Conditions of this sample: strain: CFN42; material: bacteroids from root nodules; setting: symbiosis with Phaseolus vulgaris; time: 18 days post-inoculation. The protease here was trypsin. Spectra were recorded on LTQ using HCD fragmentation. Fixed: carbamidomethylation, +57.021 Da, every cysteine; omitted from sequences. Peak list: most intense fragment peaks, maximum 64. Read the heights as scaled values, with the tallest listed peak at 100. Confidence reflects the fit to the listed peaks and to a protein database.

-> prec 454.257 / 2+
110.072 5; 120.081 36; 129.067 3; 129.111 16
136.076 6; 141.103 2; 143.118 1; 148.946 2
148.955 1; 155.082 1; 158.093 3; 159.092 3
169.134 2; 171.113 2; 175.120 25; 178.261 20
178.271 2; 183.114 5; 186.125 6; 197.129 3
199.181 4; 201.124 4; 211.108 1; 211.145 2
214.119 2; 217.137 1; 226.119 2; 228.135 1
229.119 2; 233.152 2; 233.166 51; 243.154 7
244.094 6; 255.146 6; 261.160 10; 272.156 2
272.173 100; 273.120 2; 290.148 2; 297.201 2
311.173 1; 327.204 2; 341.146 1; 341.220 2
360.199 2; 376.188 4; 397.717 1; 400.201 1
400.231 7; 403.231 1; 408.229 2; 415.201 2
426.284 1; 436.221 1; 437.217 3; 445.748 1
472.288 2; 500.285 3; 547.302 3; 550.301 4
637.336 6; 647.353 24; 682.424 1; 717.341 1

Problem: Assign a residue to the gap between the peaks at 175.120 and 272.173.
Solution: Gap of 97.053 observed, consistent with residue mass 97.053 for proline (P).

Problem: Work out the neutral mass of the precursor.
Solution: Neutral mass = 2 × (m/z − 1.00728) = 906.499 Da.

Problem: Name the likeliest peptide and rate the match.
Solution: FIFLDPR - good, 85% or anything else - speculative, 15%

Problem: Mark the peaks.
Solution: y2 272.173, a2 233.166, immonium F 120.081, y1 175.120, y5 647.353, b2 261.160, y2-NH3 255.146, internal LD-CO 201.124, internal FLD 376.188, y4 500.285, y1-NH3 158.093, b3 408.229, internal LD 229.119, precursor-NH3^2 445.748

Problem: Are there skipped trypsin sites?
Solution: No.

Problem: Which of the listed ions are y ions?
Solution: y1, y2, y4 and y5.

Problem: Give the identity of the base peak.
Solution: Assignment for m/z 272.173: y2, i.e. the last 2 residues (PR), charge 1+.